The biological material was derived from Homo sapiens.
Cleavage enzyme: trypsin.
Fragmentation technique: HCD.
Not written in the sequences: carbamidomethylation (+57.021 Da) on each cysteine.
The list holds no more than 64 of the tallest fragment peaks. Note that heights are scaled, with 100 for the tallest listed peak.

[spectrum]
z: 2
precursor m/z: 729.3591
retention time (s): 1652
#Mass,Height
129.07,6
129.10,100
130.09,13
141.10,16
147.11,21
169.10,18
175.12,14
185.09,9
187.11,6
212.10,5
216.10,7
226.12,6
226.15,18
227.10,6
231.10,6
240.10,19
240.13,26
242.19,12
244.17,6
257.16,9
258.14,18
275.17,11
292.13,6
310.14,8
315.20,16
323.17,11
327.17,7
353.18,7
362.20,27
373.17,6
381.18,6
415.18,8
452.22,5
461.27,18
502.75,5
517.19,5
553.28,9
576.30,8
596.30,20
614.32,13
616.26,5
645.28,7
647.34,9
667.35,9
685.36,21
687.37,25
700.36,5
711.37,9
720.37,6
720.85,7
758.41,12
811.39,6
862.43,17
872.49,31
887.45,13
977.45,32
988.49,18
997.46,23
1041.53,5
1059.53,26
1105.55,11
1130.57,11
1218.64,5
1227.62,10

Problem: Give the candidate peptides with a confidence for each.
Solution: [-17.0265]-QQLKDSQADVSQK
Chance of being right: 0.90
Other contenders: -

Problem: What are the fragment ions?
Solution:
m/z 129.10: y1-H2O+
m/z 130.09: y1-NH3+
m/z 147.11: y1+
m/z 212.10: a2+
m/z 240.10: b2+
m/z 257.16: y2-H2O+
m/z 258.14: y2-NH3+
m/z 275.17: y2+
m/z 353.18: b3+
m/z 362.20: y3+
m/z 373.17: int. ADVS
m/z 461.27: y4+
m/z 553.28: y10++
m/z 576.30: y5+
m/z 596.30: b5+
m/z 647.34: y6+
m/z 720.37: p-H2O++
m/z 720.85: p-NH3++
m/z 811.39: b7+
m/z 862.43: y8+
m/z 977.45: y9+
m/z 997.46: b9+
m/z 1105.55: y10+
m/z 1218.64: y11+

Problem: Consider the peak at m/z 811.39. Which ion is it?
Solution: m/z 811.39 corresponds to b7+, i.e. the first 7 residues (QQLKDSQ), charge 1+.